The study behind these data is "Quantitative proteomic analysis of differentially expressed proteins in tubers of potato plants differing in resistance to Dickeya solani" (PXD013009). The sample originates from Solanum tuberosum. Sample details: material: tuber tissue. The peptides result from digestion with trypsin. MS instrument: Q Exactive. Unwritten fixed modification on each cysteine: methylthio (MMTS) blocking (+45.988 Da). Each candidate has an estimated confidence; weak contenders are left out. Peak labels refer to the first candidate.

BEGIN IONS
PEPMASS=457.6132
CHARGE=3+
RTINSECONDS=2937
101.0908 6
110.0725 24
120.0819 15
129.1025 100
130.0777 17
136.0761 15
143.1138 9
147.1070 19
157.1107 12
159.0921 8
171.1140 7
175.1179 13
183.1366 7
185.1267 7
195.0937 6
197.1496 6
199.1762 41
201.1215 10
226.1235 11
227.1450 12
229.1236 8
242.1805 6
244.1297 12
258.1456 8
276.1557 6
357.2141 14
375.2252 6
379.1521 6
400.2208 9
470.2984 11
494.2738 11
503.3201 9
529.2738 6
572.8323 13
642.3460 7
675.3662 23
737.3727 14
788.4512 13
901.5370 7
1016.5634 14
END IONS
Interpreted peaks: {"y2": 276.1557, "y3": 375.2252, "y4": 503.3201, "y6": 675.3662, "y7": 788.4512, "y8": 901.5370, "y9": 1016.5634, "y10^2": 572.8323, "b4": 470.2984, "y1-18": 129.1025, "y2-18": 258.1456, "y3-18": 357.2141, "int(GDKV)": 400.2208}
Ranking:
1. IIKDILGDKVEK (99%)
Molecular formula: C62H111N15O19; Calculated monoisotopic mass: 1369.8181 Da; Mass error: -0.2 ppm; Matched intensity: 42%; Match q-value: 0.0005; Order taken from the database: G7-D8, E11-K12